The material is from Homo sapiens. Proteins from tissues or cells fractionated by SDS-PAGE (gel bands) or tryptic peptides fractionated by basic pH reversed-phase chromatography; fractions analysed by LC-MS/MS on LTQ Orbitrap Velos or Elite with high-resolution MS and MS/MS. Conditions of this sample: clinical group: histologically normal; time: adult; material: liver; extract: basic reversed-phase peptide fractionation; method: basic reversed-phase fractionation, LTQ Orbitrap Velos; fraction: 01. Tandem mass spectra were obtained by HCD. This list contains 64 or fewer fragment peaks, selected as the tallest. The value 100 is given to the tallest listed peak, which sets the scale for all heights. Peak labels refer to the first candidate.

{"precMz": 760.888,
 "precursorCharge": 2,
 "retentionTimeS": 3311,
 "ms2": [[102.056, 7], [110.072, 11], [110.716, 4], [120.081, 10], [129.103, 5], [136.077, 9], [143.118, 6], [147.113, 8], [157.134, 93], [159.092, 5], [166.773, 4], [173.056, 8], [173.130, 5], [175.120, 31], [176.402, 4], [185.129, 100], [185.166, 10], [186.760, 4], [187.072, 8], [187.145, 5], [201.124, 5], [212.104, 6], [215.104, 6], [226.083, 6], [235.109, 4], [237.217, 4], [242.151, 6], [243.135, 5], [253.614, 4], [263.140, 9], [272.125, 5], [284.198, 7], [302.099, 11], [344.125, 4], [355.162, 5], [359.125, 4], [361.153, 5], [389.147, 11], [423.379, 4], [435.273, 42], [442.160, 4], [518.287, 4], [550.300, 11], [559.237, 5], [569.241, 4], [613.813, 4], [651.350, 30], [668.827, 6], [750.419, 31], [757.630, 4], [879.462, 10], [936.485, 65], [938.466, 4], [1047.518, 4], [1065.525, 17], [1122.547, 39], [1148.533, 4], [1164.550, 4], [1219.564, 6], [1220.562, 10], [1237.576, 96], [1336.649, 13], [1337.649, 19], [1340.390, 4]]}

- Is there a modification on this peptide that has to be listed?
  Yes, the peptide is modified: deamidation on N4.

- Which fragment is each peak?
  102.056 -> immonium E | 120.081 -> immonium F | 157.134 -> a2 | 173.056 -> internal N(deam)G | 173.130 -> internal VT-CO | 175.120 -> y1 | 185.129 -> b2 | 187.072 -> internal GE | 201.124 -> internal VT | 215.104 -> internal VN(deam) | 272.125 -> internal VN(deam)G | 284.198 -> b3 | 302.099 -> internal N(deam)GE | 435.273 -> y3 | 550.300 -> y4 | 651.350 -> y5 | 668.827 -> y12 2+ | 750.419 -> y6 | 879.462 -> y7 | 936.485 -> y8 | 1047.518 -> y9-H2O | 1065.525 -> y9 | 1122.547 -> y10 | 1219.564 -> y11-H2O | 1237.576 -> y11 | 1336.649 -> y12 | 1337.649 -> y12 isotope

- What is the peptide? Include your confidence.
  ALVN(deam)GEGEVTDFLR - 0.99

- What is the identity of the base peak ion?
  Peak at m/z 185.129, assigned b2: the first 2 residues (AL), charge 1+.

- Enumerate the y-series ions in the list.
  y1, y3, y4, y5, y6, y7, y8, y9, y10, y11 and y12.

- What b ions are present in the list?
  b2 and b3.

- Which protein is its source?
  Transcription elongation factor SPT6 (SUPT6H, Q7KZ85), residues 797 to 810.